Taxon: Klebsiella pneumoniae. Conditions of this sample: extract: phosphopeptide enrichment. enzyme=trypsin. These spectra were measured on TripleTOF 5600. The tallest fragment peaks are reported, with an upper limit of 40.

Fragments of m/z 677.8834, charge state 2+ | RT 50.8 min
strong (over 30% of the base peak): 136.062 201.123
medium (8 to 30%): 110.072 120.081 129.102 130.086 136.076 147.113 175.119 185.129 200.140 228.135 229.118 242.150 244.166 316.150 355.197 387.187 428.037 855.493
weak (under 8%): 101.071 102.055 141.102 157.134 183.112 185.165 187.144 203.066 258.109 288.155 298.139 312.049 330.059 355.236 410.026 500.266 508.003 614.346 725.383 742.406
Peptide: SDIALIQIQEPK 99%
Chemical formula: C60H103N15O20 | Theoretical neutral mass: 1353.7504 Da | Share of listed intensity explained: 35% | Bonds covered: 8 of 11 | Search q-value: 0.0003 | Observed mass: 1353.752 Da
Fragment ions: b3 = 316.150 | y1-H2O = 129.102 | y2 = 244.166 | b4 = 387.187 | y3-H2O = 355.197 | y1 = 147.113 | y1-NH3 = 130.086 | y7 = 855.493 | b2 = 203.066 | y6 = 742.406 | immonium Q = 101.071 | y5 = 614.346 | b3-H2O = 298.139 | immonium E = 102.055 | a3 = 288.155 | int(LIQ) = 355.236 | y6-NH3 = 725.383